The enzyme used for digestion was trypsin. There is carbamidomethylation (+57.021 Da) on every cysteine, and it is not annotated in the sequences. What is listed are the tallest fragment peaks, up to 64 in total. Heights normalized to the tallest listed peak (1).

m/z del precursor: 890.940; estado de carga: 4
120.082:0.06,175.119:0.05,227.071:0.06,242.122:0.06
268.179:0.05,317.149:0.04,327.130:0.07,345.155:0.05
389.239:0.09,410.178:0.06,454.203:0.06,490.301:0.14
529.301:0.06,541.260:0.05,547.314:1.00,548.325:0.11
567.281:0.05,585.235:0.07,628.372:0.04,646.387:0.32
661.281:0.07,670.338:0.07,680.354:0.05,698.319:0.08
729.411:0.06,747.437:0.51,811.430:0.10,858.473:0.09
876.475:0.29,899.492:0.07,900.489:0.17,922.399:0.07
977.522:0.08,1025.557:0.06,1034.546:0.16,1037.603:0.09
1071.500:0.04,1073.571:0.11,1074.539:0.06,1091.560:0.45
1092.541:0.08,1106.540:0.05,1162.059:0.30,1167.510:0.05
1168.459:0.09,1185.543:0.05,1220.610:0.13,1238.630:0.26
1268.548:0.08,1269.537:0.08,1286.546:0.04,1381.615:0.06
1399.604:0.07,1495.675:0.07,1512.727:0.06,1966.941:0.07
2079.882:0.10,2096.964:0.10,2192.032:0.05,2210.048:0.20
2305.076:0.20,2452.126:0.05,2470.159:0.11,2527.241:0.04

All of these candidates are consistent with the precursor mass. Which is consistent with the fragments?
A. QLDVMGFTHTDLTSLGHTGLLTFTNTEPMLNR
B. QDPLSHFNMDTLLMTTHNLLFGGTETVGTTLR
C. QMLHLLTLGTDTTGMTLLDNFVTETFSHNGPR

Option B.

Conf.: 99%
Fragment assignments:
- y5, 547.314
- y7, 747.437
- y11, 1091.560
- y6, 646.387
- b20++, 1162.059
- y8, 876.475
- y12, 1238.630
- b20-H2O, 2305.076
- b19, 2210.048
- y10, 1034.546
- y4, 490.301
- y12-H2O, 1220.610
- y11-H2O, 1073.571
- b21, 2470.159
- b18, 2096.964
- y16++, 858.473
- b10-NH3, 1168.459
- y9, 977.522
- b11-NH3, 1269.537
- b11-H2O, 1268.548
- b12, 1399.604
- b8-NH3, 922.399
- b13-NH3, 1495.675
- b6-NH3, 661.281
- b12-H2O, 1381.615
- y5-H2O, 529.301
- b13, 1512.727
- imm(F), 120.082
- internal TTHN, 454.203
- y11-NH3, 1074.539
- y7-H2O, 729.411
- y30+++, 1106.540
- b10-H2O, 1167.510
- b19-H2O, 2192.032
- b5, 541.260
- y1, 175.119
- b22, 2527.241
- b11, 1286.546
- y6-H2O, 628.372